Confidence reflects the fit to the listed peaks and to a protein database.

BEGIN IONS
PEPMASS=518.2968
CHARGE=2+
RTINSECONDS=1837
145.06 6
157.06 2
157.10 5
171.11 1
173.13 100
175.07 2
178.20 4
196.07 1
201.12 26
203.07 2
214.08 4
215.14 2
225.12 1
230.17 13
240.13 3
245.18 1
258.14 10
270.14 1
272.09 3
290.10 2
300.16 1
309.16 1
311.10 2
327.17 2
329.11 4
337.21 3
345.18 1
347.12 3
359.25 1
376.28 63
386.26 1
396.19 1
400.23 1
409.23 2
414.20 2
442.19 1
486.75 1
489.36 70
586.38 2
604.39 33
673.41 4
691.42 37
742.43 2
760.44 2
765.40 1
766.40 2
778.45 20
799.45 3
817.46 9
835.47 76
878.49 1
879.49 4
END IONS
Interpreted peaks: 376.28 y1 +K(tmt), 489.36 y2 +L, 604.39 y3 +D, 691.42 y4 +S, 778.45 y5 +S, 835.47 y6 +G, 201.12 b2 +SL, 258.14 b3 +G, 345.18 b4 +S, 359.25 y1-NH3, 586.38 y3-H2O, 673.41 y4-H2O, 337.21 y4-H2O²⁺, 760.44 y5-H2O, 817.46 y6-H2O, 409.23 y6-H2O²⁺, 240.13 b3-H2O, 327.17 b4-H2O, 414.20 b5-H2O, 173.13 a2, 145.06 internal GS, 157.06 internal SS-H2O, 171.11 internal LG, 175.07 internal SS, 203.07 internal SD, 272.09 internal SSD-H2O, 290.10 internal SSD, 347.12 internal GSSD, 230.17 cleaved tag
Suggested sequence: SLGSSDLK(tmt)
Assignment confidence: 99%
Formula: C41[13C]4H79N10[15N]O16; Theoretical neutral mass: 1034.5811 Da; Precursor mass error: -2.0 ppm; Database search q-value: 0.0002; Protein match: 3-hydroxyisobutyryl-CoA hydrolase, mitochondrial (Hibch, Q8QZS1); Species: Mus musculus; Precursor neutral mass: 1034.579 Da; Residues the ladder does not order: S1-L2

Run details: Sample organism: Mus musculus. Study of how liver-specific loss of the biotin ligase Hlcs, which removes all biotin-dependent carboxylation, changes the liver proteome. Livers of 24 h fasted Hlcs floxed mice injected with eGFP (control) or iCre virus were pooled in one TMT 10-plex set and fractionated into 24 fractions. Sample details: run type: fraction series; material: liver; genotype: Hlcs floxed; time: 24 h fasted; tmt mix: eGFP-injected control and iCre-injected Hlcs liver knockout; fraction: 11. Peptides were produced with trypsin as the protease. The instrument in this experiment was Orbitrap Fusion Lumos; ions were fragmented by HCD.